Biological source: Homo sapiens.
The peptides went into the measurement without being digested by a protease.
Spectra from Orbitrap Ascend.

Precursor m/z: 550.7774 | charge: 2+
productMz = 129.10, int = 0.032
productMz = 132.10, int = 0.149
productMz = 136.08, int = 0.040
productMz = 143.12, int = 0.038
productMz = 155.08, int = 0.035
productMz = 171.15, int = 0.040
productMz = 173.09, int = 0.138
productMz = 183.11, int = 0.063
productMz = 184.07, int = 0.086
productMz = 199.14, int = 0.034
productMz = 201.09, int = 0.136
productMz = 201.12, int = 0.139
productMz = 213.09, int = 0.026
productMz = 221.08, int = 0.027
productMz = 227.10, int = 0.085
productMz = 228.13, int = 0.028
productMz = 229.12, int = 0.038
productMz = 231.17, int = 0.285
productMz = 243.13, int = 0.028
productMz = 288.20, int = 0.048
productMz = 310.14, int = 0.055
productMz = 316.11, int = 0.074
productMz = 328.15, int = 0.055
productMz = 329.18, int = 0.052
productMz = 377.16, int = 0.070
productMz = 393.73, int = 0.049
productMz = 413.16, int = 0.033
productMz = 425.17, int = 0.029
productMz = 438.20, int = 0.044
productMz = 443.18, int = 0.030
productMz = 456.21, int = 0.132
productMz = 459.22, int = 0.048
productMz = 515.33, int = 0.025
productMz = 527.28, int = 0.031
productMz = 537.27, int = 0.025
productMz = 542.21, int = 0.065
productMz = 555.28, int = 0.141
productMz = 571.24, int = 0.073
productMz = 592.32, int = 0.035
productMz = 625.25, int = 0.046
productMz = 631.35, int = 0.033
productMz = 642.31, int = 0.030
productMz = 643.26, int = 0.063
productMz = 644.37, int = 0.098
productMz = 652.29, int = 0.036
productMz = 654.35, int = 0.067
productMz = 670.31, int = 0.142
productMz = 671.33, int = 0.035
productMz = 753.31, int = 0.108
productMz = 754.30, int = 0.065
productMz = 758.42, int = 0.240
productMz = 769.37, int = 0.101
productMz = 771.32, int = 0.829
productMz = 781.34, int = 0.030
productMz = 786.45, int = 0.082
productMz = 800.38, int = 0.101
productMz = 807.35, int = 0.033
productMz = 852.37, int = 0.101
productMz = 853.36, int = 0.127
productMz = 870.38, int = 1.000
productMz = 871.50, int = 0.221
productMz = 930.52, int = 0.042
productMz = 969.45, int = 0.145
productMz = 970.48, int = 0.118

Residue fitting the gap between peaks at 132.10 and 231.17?
The difference is 99.07, which corresponds to valine (V), residue mass 99.07.

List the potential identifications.
AEDPETQVVL, probability 99%

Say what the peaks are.
132.10 is y1 | 231.17 is y2 | 201.09 is b2 | 316.11 is b3 | 413.16 is b4 | 542.21 is b5 | 643.26 is b6 | 771.32 is b7 | 870.38 is b8 | 969.45 is b9 | 625.25 is b6-H2O | 753.31 is b7-H2O | 754.30 is b7-NH3 | 852.37 is b8-H2O | 853.36 is b8-NH3 | 173.09 is a2 | 171.15 is internal-VV-CO | 199.14 is internal-VV | 213.09 is internal-DP | 227.10 is internal-PE | 228.13 is internal-QV | 310.14 is internal-PET-H2O | 328.15 is internal-PET | 329.18 is internal-TQV | 443.18 is internal-DPET | 456.21 is internal-PETQ | 555.28 is internal-PETQV | 654.35 is internal-PETQVV